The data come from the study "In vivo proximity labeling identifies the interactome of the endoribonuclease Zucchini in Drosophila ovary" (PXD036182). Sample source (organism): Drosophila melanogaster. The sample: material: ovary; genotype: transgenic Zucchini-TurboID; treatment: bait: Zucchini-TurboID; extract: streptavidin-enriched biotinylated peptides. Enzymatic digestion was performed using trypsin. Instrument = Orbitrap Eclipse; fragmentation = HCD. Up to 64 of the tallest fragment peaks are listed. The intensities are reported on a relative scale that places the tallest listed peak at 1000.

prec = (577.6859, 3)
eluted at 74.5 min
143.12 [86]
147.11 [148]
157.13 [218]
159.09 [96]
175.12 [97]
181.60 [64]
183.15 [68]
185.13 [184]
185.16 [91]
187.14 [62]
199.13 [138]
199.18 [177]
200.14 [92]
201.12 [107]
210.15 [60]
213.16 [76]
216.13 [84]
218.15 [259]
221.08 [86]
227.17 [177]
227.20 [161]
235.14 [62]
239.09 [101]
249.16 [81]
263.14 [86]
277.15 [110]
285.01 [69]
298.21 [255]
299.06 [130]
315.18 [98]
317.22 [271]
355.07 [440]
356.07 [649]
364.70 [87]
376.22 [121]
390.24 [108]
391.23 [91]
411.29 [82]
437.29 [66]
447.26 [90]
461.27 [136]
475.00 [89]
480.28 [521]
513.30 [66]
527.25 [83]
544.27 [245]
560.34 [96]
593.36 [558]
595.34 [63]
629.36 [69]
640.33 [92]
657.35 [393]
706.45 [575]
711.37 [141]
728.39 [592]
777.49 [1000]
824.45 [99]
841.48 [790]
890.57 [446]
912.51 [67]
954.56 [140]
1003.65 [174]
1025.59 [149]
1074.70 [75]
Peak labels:
147.11	y1
157.13	internal IA-CO
185.13	internal IA
199.18	internal LL-CO
200.14	y2-H2O
201.12	y2-NH3
216.13	b2
218.15	y2
227.17	internal LL
235.14	internal YV-CO
249.16	internal IY-CO
263.14	internal YV
277.15	internal IY
298.21	internal IAL
317.22	y3
364.70	b7^2
376.22	internal IYV
390.24	internal LIY
411.29	internal IALL
447.26	internal IYVA
461.27	internal ALIY
480.28	y4
513.30	b10^2
527.25	b5-NH3
544.27	b5
593.36	y5
629.36	a6
640.33	b6-NH3
657.35	b6
706.45	y6
711.37	b7-NH3
728.39	b7
777.49	y7
824.45	b8-NH3
841.48	b8
890.57	y8
954.56	b9
1003.65	y9
1025.59	b10
1074.70	y10
Sequence: SKVDNIALLALIYVAK
Probability: 0.99
Chemical formula: C81H139N19O22; Precursor mass error: +1.0 ppm; Explained intensity: 75%; Bonds covered: 12 of 15; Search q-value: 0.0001; Protein: Integrator complex subunit 1 (IntS1, Q9W1C5); Location: 131-146; Protein's organism: Drosophila melanogaster; Precursor neutral mass: 1730.036 Da; Residues whose order the peaks leave open: S1-K2, V3-N5